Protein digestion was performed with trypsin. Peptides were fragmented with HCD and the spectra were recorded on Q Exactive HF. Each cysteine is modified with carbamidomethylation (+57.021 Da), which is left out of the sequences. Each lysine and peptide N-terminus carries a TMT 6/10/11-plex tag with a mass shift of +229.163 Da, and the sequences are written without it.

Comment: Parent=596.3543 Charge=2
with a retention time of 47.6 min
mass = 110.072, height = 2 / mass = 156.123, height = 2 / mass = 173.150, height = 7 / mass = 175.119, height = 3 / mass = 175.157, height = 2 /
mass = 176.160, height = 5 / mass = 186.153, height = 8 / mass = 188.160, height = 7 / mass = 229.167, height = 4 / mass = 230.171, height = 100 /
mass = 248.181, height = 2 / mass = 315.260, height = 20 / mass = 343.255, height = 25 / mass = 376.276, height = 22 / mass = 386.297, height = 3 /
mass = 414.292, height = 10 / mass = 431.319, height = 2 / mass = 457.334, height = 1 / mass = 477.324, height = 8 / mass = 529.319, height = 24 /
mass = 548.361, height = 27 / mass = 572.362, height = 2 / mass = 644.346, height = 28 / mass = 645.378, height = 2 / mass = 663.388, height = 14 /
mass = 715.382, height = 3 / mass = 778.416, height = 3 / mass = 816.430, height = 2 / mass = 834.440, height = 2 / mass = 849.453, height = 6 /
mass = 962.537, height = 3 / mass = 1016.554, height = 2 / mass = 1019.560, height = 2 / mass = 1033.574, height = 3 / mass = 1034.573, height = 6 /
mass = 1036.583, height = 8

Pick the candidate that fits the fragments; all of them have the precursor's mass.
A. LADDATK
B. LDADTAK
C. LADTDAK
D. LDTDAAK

LADDATK, choice A.

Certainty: almost certain
What each peak is: 230.171 (cleaved tag), 644.346 (b4), 548.361 (y3), 343.255 (b1), 529.319 (b3), 376.276 (y1), 315.260 (a1), 663.388 (y4), 414.292 (b2), 477.324 (y2), 849.453 (y6), 386.297 (a2), 778.416 (y5), 715.382 (b5), 816.430 (b6), 645.378 (y4-H2O)